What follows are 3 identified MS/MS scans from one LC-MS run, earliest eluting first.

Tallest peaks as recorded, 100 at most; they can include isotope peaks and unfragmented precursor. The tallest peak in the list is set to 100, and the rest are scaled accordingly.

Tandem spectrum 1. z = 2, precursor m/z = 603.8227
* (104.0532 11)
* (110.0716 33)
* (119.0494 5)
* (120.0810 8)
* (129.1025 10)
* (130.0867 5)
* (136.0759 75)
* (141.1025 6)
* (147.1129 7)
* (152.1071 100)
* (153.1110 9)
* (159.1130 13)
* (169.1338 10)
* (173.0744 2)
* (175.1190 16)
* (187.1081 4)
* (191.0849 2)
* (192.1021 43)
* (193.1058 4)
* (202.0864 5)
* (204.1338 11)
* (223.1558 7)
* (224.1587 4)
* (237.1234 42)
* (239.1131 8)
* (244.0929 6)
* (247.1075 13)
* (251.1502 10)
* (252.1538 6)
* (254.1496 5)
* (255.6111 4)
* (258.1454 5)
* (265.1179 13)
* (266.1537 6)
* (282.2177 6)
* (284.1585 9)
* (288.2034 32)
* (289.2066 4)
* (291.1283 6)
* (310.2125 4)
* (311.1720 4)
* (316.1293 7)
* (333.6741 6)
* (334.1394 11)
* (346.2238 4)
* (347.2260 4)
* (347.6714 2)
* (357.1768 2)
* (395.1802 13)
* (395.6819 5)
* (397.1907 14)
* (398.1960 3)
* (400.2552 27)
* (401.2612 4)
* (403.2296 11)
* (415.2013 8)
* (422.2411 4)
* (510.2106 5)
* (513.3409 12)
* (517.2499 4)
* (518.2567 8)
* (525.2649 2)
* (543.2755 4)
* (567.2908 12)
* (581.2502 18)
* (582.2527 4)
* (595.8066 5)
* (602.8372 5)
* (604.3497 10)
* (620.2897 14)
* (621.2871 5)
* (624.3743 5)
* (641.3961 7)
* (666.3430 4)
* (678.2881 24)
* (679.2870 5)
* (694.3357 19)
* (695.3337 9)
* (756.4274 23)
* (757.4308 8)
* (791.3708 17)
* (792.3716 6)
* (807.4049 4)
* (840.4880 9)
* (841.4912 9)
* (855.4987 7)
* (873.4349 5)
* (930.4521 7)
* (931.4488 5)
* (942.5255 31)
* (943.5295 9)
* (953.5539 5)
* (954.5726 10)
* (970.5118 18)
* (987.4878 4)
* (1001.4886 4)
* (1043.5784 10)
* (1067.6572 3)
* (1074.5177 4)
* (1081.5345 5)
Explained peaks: y1+ at 147.1129, y2+ at 204.1338, y3+ at 400.2552, y4+ at 513.3409, y5+ at 641.3961, y6+ at 756.4274, y7+ at 855.4987, y8+ at 942.5255, y9+ at 1043.5784, b2+ at 265.1179, y1-H2O+ at 129.1025, y1-NH3+ at 130.0867, y2-NH3+ at 187.1081, y5-NH3+ at 624.3743, b2-H2O+ at 247.1075, b3-H2O+ at 334.1394, a2+ at 237.1234, int(DQL) at 357.1768, imm. Y at 136.0759, y3+ M+1 at 401.2612, y6+ M+1 at 757.4308, y8+ M+1 at 943.5295
Best candidate: YTSVDQLK(cr)GK, probability 99%
Share of listed intensity explained: 31%; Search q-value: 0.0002; Taxon: Escherichia coli

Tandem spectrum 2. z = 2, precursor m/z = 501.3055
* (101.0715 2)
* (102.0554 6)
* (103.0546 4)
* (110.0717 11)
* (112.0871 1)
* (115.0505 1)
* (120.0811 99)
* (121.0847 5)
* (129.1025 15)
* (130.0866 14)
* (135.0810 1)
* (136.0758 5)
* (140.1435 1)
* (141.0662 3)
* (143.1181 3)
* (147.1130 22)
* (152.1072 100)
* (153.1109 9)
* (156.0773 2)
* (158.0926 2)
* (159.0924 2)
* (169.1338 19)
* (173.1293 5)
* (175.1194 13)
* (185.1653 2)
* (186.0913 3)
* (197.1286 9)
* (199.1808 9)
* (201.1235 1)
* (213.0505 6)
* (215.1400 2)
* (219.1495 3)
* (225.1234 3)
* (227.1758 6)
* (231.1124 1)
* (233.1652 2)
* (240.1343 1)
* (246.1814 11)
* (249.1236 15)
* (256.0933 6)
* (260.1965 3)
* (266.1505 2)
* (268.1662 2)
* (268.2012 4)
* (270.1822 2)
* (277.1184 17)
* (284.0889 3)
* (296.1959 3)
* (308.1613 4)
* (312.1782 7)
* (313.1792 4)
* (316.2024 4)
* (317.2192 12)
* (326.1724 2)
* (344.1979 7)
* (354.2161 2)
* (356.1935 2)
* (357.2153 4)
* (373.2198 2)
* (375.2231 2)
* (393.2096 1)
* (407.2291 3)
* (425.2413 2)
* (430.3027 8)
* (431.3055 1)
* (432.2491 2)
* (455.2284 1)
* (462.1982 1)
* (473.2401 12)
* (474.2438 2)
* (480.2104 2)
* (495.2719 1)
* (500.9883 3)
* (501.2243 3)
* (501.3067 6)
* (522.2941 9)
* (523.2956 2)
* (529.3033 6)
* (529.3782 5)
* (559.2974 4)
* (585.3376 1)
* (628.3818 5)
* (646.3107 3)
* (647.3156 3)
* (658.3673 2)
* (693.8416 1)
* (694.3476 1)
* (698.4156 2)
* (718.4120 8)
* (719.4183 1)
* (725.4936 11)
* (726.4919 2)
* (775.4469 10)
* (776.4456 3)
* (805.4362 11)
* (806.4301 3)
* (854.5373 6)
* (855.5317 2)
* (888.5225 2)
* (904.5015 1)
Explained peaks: y1+ at 147.1130, y2+ at 260.1965, y3+ at 317.2192, y4+ at 430.3027, y6+ at 725.4936, y7+ at 854.5373, b2+ at 277.1184, b3+ at 473.2401, y1-H2O+ at 129.1025, y1-NH3+ at 130.0866, b3-H2O+ at 455.2284, a2+ at 249.1236, precursor++ at 501.3067, int(VIG) at 270.1822, int(EK(cr)V-H2O) at 407.2291, int(EK(cr)V) at 425.2413, imm. E at 102.0554, imm. F at 120.0811, imm. F M+1 at 121.0847, y4+ M+1 at 431.3055, b3+ M+1 at 474.2438, y6+ M+1 at 726.4919
Best candidate: FEK(cr)VIGLK, probability 99%
Share of listed intensity explained: 40%; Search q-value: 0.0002; Taxon: Escherichia coli

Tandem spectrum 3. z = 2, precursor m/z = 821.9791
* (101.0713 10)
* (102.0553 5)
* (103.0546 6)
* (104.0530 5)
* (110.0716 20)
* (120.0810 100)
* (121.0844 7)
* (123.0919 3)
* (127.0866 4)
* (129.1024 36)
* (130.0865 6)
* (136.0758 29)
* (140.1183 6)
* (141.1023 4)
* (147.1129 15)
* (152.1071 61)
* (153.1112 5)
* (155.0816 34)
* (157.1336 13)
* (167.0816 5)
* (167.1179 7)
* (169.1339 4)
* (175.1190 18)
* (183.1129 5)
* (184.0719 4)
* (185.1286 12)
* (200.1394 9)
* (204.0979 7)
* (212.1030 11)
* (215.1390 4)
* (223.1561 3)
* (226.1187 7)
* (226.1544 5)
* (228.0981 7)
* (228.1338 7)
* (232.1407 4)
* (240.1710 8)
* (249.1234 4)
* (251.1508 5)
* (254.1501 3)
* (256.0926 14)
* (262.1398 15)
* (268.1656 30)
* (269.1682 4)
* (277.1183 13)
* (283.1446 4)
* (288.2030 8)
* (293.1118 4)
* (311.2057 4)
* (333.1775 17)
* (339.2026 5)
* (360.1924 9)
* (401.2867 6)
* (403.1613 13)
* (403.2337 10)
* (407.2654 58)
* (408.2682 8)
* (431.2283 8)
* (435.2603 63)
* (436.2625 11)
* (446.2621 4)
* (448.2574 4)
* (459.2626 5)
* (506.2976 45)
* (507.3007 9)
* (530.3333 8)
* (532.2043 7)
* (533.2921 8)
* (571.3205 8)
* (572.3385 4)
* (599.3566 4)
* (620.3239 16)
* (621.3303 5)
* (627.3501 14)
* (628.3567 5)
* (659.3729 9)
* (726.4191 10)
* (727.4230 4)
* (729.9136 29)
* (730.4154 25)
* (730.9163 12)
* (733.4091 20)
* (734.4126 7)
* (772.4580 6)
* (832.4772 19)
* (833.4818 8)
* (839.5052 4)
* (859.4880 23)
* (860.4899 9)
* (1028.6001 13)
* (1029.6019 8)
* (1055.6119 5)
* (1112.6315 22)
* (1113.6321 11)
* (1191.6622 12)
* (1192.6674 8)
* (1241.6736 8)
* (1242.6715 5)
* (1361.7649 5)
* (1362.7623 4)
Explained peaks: y1+ at 147.1129, y2+ at 262.1398, y3+ at 333.1775, y4+ at 446.2621, y5+ at 533.2921, y6+ at 620.3239, y7+ at 733.4091, y8+ at 832.4772, y9+ at 1028.6001, y10+ at 1191.6622, y12+ at 1361.7649, y13++ at 729.9136, b2+ at 185.1286, b4+ at 339.2026, y1-H2O+ at 129.1024, y1-NH3+ at 130.0865, b2-H2O+ at 167.1179, a2+ at 157.1336, a4+ at 311.2057, int(APG) at 226.1187, int(PGL) at 268.1656, int(PGLY) at 431.2283, int(YK(cr)V) at 459.2626, int(PGLYK(cr)) at 627.3501, int(PGLYK(cr)V) at 726.4191, imm. Y at 136.0758, int(PGL) M+1 at 269.1682, y6+ M+1 at 621.3303, int(PGLYK(cr)) M+1 at 628.3567, int(PGLYK(cr)V) M+1 at 727.4230, y13++ M+1 at 730.4154, y13++ M+2 at 730.9163, y7+ M+1 at 734.4126, y8+ M+1 at 833.4818, y9+ M+1 at 1029.6019, y10+ M+1 at 1192.6674, y12+ M+1 at 1362.7623
Best candidate: IAPGLYK(cr)VLSSIADK, probability 90%
Share of listed intensity explained: 36%; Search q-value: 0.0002; Taxon: Escherichia coli

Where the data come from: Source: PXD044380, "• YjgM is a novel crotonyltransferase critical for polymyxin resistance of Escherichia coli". Sample from Escherichia coli. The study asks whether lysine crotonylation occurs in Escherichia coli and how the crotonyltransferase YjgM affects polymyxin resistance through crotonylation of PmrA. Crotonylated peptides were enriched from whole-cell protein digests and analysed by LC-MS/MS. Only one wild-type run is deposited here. Whole-cell protein digested with trypsin; crotonyl-lysine peptides enriched with anti-crotonyl resin; nanoLC on a 15 cm C18 column with a 40 min gradient; NSI Q Exactive Plus MS/MS. Sample conditions: material: whole-cell protein; genotype: wild type; extract: crotonyl-lysine peptide enrichment. Digestion enzyme: trypsin. Dissociation method: HCD.